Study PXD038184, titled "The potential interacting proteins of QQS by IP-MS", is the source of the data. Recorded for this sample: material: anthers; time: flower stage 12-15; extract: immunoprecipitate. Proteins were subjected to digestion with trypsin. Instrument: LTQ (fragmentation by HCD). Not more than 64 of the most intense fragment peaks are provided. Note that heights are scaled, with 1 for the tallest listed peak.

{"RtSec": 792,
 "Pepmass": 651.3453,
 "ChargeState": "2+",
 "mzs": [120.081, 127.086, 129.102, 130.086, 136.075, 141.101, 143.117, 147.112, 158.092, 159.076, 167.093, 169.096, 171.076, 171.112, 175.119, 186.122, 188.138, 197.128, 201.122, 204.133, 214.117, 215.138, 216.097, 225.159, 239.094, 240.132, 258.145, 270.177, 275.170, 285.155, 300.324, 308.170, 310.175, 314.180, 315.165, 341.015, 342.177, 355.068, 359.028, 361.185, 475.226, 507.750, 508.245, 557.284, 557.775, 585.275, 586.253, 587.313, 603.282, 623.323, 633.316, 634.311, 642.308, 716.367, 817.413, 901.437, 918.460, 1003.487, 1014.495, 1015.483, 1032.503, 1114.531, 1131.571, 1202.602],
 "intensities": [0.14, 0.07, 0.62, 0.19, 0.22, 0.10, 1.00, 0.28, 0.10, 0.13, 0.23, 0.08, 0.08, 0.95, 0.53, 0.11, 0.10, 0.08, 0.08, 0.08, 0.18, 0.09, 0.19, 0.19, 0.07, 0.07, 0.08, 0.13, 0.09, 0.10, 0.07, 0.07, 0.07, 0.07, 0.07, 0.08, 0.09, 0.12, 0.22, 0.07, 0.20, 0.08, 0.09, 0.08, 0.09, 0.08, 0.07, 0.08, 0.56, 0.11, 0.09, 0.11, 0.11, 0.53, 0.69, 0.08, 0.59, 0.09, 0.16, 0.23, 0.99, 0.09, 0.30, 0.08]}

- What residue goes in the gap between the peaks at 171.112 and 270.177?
  Measured gap 99.065 versus residue mass 99.068: a match to valine (V).

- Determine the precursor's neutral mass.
  The neutral mass is 1300.676 Da, from (m/z − 1.00728) × 2.

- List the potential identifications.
  VAVNTTIQNE[+57.0215]R
Reliability: 0.90

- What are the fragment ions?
  a(2) (143.117) | y(8) (1032.503) | b(2) (171.112) | y(6) (817.413) | y(7) (918.460) | y(4) (603.282) | y(5) (716.367) | y(1) (175.119) | y(9) (1131.571) | y(8)-NH3 (1015.483) | y(3) (475.226) | int(NT) (216.097) | int(VN) (214.117) | y(8)-H2O (1014.495) | b(3) (270.177) | int(VN-CO) (186.122) | int(AVN) (285.155) | y(1)-NH3 (158.092) | int(TI) (215.138) | y(9)-NH3++ (557.775) | y(8)-NH3++ (508.245) | int(TI-H2O) (197.128) | y(8)-H2O++ (507.750) | y(4)-H2O (585.275) | y(10) (1202.602) | y(7)-NH3 (901.437) | y(9)-H2O++ (557.284) | y(4)-NH3 (586.253) | y(2) (361.185) | int(VNT) (315.165)

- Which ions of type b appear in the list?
  b2 and b3.